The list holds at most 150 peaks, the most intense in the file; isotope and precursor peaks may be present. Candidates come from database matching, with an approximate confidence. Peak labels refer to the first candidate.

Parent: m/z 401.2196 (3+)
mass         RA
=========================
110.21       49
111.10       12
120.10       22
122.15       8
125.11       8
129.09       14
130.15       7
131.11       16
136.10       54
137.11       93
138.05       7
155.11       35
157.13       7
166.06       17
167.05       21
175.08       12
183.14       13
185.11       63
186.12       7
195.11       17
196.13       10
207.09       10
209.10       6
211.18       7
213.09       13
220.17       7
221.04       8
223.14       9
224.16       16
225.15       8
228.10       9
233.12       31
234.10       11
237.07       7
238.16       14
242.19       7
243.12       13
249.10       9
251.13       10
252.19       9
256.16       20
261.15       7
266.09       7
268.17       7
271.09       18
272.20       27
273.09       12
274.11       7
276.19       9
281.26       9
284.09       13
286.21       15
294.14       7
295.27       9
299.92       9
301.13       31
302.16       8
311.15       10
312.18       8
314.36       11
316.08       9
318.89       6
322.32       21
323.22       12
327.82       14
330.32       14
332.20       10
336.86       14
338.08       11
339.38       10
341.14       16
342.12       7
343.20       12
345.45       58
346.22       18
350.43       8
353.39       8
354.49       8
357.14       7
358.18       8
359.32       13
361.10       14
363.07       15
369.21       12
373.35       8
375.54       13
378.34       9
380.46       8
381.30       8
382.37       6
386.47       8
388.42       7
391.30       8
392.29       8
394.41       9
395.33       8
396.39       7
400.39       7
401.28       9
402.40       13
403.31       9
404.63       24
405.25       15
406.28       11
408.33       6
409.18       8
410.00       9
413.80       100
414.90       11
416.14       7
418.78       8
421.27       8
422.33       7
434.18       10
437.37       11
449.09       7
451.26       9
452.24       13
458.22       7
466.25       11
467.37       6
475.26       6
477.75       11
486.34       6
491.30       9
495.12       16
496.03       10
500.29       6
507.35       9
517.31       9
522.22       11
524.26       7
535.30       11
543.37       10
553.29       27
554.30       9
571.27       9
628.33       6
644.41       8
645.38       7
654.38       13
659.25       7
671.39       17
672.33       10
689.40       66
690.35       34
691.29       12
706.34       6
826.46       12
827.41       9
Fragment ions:
155.11,y1
256.16,y2
369.21,y3
466.25,y4
689.40,y6
345.45,y6 2+
826.46,y7
413.80,y7 2+
213.09,b2
524.26,b9 2+
137.11,y1-H2O
185.11,a2
110.21,H immonium
136.10,Y immonium
690.35,y6 isotope
Interpretation: DPYHGR[+10.0083]PLTK[+8.0142] (prob. 0.99)
Bonds covered: 7 of 9
Protein match: Procollagen galactosyltransferase 1 (COLGALT1, Q8NBJ5)
Position in protein: 398-407
Taxon: Homo sapiens
Neutral mass: 1200.637 Da

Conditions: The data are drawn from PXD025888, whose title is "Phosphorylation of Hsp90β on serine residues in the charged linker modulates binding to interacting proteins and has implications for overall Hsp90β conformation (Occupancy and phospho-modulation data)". Sample origin: Homo sapiens. Acquisition was done on Orbitrap Fusion. Fragment m/z values are accurate only to about 0.5.